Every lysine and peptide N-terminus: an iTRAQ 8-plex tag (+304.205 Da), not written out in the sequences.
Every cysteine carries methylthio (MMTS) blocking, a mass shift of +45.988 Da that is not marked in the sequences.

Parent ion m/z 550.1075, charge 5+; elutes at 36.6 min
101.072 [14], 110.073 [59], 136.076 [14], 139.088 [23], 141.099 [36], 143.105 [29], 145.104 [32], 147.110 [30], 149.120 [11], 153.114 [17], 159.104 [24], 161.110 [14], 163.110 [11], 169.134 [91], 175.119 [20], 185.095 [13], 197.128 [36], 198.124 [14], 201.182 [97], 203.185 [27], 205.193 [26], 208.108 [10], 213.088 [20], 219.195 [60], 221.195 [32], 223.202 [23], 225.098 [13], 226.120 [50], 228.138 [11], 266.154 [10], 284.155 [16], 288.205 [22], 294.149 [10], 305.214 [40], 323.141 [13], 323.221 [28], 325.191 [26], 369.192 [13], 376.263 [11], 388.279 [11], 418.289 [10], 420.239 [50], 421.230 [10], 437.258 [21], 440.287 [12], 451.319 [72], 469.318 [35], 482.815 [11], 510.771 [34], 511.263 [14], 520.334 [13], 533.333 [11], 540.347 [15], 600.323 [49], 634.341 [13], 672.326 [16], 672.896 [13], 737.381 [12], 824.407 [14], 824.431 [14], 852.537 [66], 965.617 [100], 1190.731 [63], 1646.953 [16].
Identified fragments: 965.617 b3; 451.319 y1; 852.537 b2; 1190.731 b5; 110.073 immonium H; 420.239 b1; 600.323 y2; 305.214 whole tag; 510.771 y6 2+; 672.326 y9-NH3 2+; 101.072 immonium Q; 824.407 y4; 369.192 y3 2+; 737.381 y3
Putative peptide: DKLPQPVQPDPVSHCK (99%)
PTMs: only the fixed ones
Chemical formula: C100[13C]21H200N31[15N]3O33S2
Theoretical neutral mass: 2745.5074 Da
Precursor error: -2.3 ppm
Intensity explained: 35%
Cleavages seen: 9 of 15
Protein: Integrin beta-1 (ITGB1, P05556)
Position in protein: 677-692
Precursor neutral mass: 2745.501 Da
Residues the ladder does not order: P4-Q5, P6-D10, P11-V12

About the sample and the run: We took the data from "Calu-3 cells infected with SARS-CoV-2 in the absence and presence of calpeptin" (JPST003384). The biological source of the sample is Homo sapiens. Proteolysis was carried out with trypsin. Spectrometer: TripleTOF 5600.